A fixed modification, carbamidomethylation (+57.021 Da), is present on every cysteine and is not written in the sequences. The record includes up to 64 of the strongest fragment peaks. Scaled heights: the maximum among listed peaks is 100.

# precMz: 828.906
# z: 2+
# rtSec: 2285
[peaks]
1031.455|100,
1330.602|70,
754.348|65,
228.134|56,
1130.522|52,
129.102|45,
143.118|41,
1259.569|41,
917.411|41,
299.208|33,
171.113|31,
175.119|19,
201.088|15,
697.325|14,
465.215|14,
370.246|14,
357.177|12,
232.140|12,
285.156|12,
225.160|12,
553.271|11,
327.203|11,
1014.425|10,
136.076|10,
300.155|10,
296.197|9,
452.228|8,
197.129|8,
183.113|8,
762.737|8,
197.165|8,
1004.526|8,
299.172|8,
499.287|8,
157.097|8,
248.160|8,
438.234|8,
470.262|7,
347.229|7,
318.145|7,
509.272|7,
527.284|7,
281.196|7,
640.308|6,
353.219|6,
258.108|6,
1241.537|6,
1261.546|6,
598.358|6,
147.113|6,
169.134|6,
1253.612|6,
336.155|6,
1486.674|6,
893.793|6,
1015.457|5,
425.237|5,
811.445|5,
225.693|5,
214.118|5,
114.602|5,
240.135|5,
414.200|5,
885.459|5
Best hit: GIGVAEVNYGGSTGYGR
ID confidence: very high
Modified residues: none | Elemental formula: C71H109N21O25 | Calculated mass: 1655.7903 Da | Bonds covered: 14 of 16 | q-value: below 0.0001 | Measured neutral mass: 1655.797 Da
Assigned peaks: 1031.455 is y10 | 1330.602 is y13 | 754.348 is y8 | 228.134 is b3 | 1130.522 is y11 | 129.102 is internal GV-CO | 143.118 is a2 | 1259.569 is y12 | 917.411 is y9 | 299.208 is a4 | 171.113 is b2 | 175.119 is y1 | 201.088 is internal AE | 697.325 is y7 | 357.177 is internal GVAE | 232.140 is y2 | 553.271 is y5 | 327.203 is b4 | 1014.425 is y10-NH3 | 136.076 is immonium Y | 300.155 is internal VAE | 452.228 is y4 | 499.287 is a6 | 157.097 is internal GV | 509.272 is b6-H2O | 527.284 is b6 | 640.308 is y6 | 214.118 is internal VN | 414.200 is internal AEVN

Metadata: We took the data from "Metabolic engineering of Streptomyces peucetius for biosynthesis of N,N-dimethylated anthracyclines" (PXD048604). The sample is from Streptomyces peucetius subsp. caesius. Enzymatic digestion was performed using trypsin. Peptides were fragmented with HCD and the spectra were recorded on Q Exactive HF.